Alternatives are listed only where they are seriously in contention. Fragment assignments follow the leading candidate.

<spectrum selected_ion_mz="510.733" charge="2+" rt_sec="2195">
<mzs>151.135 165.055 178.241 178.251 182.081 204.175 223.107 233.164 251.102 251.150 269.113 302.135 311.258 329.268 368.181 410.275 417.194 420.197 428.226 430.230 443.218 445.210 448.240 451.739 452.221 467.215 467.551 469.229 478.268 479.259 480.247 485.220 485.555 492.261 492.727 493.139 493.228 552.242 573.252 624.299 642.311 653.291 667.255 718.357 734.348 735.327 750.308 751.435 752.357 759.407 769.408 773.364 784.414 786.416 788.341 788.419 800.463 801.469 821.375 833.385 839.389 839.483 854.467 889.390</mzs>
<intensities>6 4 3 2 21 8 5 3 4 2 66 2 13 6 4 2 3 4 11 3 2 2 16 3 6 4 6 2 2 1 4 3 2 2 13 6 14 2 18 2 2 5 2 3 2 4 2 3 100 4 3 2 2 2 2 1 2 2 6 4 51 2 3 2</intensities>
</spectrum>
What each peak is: 752.36 -> b7, 269.11 -> y2, 839.39 -> b8, 182.08 -> y1, 821.38 -> b8-H2O, 653.29 -> b6, 251.10 -> y2-H2O, 735.33 -> b7-NH3, 368.18 -> y3, 469.23 -> y4, 552.24 -> b5, 734.35 -> b7-H2O, 889.39 -> y8-NH3
Possible peptides:
1. NPEPNTVSY (prob. 99%)
Molecular formula: C44H65N11O17
Theoretical neutral mass: 1019.4560 Da
Bonds covered: 4 of 8
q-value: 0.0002
Residues the ladder does not order: N1-N5

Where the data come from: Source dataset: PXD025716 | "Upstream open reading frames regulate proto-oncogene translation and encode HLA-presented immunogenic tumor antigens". In terms of species, the sample is from Homo sapiens. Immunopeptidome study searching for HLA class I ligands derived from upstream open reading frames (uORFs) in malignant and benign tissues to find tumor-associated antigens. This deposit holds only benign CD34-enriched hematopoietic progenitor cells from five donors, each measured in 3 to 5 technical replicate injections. Sample conditions: material: CD34-enriched hematopoietic progenitor cells from mobilized blood; clinical group: benign (no hematological malignancy); extract: HLA class I peptides (W6/32 immunoaffinity); method: nano-LC-MS/MS, Orbitrap Fusion Lumos, CID, positive. Protease treatment was omitted before the peptides were measured. Fragmentation was done with CID.